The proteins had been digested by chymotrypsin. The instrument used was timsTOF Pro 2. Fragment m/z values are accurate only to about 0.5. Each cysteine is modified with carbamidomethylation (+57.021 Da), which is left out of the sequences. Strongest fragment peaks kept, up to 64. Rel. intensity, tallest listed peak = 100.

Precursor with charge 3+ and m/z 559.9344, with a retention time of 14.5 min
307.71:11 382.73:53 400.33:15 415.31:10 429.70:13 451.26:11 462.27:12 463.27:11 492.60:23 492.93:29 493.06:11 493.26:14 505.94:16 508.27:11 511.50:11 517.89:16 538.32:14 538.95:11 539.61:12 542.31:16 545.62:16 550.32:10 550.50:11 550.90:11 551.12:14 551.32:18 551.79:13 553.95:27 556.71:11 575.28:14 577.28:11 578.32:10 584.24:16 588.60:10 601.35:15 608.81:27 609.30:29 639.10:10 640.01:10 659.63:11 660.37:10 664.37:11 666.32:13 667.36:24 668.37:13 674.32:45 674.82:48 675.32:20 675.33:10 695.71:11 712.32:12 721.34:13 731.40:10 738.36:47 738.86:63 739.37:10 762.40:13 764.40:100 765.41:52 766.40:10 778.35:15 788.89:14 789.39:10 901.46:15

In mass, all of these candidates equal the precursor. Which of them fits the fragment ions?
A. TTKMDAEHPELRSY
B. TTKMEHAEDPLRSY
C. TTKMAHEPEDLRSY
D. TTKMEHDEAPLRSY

TTKMDAEHPELRSY, labeled A.

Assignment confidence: secure, 99%
Peak assignments:
m/z 382.73: y6²⁺
m/z 451.26: y7²⁺
m/z 462.27: b4
m/z 538.32: y4
m/z 551.32: y9²⁺
m/z 577.28: b5
m/z 608.81: y10²⁺
m/z 667.36: y5
m/z 668.37: y5+i
m/z 674.32: y11²⁺
m/z 738.36: y12²⁺
m/z 764.40: y6
m/z 765.41: y6+i
m/z 788.89: y13²⁺
m/z 901.46: y7